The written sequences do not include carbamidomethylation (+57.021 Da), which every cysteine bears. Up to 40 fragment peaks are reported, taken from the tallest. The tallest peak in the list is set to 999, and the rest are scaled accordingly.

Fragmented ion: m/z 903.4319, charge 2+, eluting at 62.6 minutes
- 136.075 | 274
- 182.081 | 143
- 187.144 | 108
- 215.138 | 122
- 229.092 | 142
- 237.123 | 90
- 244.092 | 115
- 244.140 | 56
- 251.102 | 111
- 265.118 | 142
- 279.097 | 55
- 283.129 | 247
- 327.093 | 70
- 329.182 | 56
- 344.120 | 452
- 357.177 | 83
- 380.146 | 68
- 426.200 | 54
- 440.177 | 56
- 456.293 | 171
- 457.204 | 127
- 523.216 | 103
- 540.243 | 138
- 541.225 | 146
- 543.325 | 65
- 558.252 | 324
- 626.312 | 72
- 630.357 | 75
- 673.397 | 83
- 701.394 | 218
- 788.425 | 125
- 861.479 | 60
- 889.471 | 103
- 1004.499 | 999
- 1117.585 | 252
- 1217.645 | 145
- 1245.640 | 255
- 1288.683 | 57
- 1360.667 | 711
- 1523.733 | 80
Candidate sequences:
- SRIVSSASTDLQDYTY | high
Modifications: none | Mass error: +0.7 ppm | Matched intensity: 69% | Backbone bonds with an ion: 13 of 15 | Species: Homo sapiens | Measured neutral mass: 1804.849 Da
Peak identities: [(182.08, "y(1)+"), (283.13, "y(2)+"), (244.14, "b(2)+"), (456.29, "b(4)+"), (543.33, "b(5)+"), (630.36, "b(6)+"), (701.39, "b(7)+"), (788.43, "b(8)+"), (889.47, "b(9)+"), (1004.50, "b(10)+"), (1117.59, "b(11)+"), (1245.64, "b(12)+"), (1360.67, "b(13)+"), (1523.73, "b(14)+"), (265.12, "y(2)-H2O+"), (673.40, "a(7)+"), (861.48, "a(9)+"), (1217.65, "a(12)+"), (244.09, "int. QD"), (251.10, "int. DY-CO"), (279.10, "int. DY"), (357.18, "int. DLQ"), (380.15, "int. DYT"), (136.08, "imm. Y")]

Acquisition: Sample from Homo sapiens. Proteins were digested with chymotrypsin. Instrument = Orbitrap Eclipse; fragmentation = HCD.